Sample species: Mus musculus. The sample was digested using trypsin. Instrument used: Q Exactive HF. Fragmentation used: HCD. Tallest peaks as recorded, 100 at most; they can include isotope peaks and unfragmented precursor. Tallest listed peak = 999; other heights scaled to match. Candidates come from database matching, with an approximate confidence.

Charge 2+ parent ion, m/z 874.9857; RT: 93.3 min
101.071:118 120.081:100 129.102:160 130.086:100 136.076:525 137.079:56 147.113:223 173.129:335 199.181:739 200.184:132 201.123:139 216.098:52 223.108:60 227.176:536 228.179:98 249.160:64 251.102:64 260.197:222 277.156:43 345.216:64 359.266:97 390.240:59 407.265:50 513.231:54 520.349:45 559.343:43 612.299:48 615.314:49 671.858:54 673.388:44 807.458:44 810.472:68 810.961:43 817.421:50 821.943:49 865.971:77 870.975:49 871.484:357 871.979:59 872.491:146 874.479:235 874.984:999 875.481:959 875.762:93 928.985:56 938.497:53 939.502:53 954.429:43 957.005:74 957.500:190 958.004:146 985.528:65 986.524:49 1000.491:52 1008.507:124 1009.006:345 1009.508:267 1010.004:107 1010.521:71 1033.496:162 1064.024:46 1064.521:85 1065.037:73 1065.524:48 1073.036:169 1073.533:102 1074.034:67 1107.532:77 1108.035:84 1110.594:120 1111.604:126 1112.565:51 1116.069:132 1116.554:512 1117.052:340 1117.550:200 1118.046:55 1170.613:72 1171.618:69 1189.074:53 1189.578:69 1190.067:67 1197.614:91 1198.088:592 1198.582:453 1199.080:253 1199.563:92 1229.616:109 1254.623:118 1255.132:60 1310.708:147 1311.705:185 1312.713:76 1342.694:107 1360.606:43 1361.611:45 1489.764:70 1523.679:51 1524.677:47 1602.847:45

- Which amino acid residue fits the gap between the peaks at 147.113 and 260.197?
  The spacing comes out at 113.084. That corresponds to leucine or isoleucine (L/I), residue mass 113.084.

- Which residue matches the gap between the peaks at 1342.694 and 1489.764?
  The match is phenylalanine (F): gap 147.070, residue mass 147.068.

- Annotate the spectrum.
  147.113 → y1
260.197 → y2
407.265 → y3
520.349 → y4
810.472 → y14^2
817.421 → b7
1033.496 → b9
1229.616 → b11
615.314 → b11^2
1342.694 → b12
671.858 → b12^2
1489.764 → b13
1602.847 → b14
129.102 → y1-H2O
130.086 → y1-NH3
390.240 → y3-NH3
865.971 → parent-H2O^2
874.984 → parent^2
120.081 → Imm-F
875.481 → parent^2 isotope

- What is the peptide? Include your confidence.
  EMRSTVLSEPVLFLK (confidence 99%)

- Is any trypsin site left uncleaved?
  1, on the C-terminal side of R3.

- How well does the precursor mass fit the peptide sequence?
  We calculate m/z 874.9844, so the error is +1.5 ppm.

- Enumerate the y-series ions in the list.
  y1, y2, y3, y4 and y14.